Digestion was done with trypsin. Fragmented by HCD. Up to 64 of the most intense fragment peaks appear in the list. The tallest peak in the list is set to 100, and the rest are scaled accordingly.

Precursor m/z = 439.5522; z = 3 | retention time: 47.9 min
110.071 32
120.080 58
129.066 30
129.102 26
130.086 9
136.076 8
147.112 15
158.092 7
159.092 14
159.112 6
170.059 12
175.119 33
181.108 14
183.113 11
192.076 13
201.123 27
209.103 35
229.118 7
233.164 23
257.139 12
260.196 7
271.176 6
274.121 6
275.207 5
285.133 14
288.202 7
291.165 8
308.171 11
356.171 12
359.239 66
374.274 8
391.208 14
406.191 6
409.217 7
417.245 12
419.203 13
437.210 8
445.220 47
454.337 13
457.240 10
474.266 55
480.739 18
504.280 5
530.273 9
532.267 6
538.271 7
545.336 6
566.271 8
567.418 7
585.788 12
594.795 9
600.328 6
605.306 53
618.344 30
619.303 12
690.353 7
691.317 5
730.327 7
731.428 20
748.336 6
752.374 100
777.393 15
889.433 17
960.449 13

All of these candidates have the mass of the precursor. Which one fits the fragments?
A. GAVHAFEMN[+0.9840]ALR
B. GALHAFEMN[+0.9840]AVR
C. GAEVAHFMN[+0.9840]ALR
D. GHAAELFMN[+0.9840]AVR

Candidate C. A count of matched b and y ions gives 7 for A, 3 for B, 12 for C and 1 for D.

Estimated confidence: firm, 99%
Peak annotations: imm H = 110.07, imm F = 120.08, b2 = 129.07, y1-NH3 = 158.09, y1 = 175.12, internal-AH-CO = 181.11, internal-EV-CO = 201.12, internal-AH = 209.10, internal-EV = 229.12, internal-HF-CO = 257.14, y2-NH3 = 271.18, internal-HF = 285.13, y2 = 288.20, internal-VAH = 308.17, internal-AHF = 356.17, y3 = 359.24, internal-EVAH = 437.21, y7++ = 445.22, y4-NH3 = 457.24, y4 = 474.27, y8++ = 480.74, y9++ = 530.27, y10-H2O++ = 585.79, y10++ = 594.80, y5 = 605.31, y6 = 752.37, y7 = 889.43